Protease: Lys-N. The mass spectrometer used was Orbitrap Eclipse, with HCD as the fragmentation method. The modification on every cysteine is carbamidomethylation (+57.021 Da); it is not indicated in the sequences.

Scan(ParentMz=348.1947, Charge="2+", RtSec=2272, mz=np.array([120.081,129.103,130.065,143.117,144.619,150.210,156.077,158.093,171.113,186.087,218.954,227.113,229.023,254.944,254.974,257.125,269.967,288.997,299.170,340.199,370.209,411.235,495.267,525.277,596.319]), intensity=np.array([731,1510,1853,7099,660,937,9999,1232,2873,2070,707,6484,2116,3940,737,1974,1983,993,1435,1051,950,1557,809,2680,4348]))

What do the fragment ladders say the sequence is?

With a charge of 2+, the precursor at m/z 348.1947 amounts to 694.375 Da as a neutral molecule.

y ions in order from the C-terminus, measured from water plus a proton (19.018):
y1 156.077: +137.059 = H
y2 227.113: +71.036 = A
y3 340.199: +113.086 = L/I
y4 411.235: +71.036 = A
y5 525.277: +114.042 = N
y6 596.319: +71.042 = A
From the last y ion to the whole peptide (MH+): 99.06 = V

VANALAH, calculated mass 694.376 Da, is the peptide that was matched. Caveat: nothing in these steps tells L from I.

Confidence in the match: 0.98
Peaks accounted for: y1 at 156.077, y2 at 227.113, y3 at 340.199, y4 at 411.235, y5 at 525.277, y6 at 596.319, b2 at 171.113, a2 at 143.117, int. AN-CO at 158.093, int. AN at 186.087, int. ANA at 257.125, int. NAL at 299.170, int. ANAL at 370.209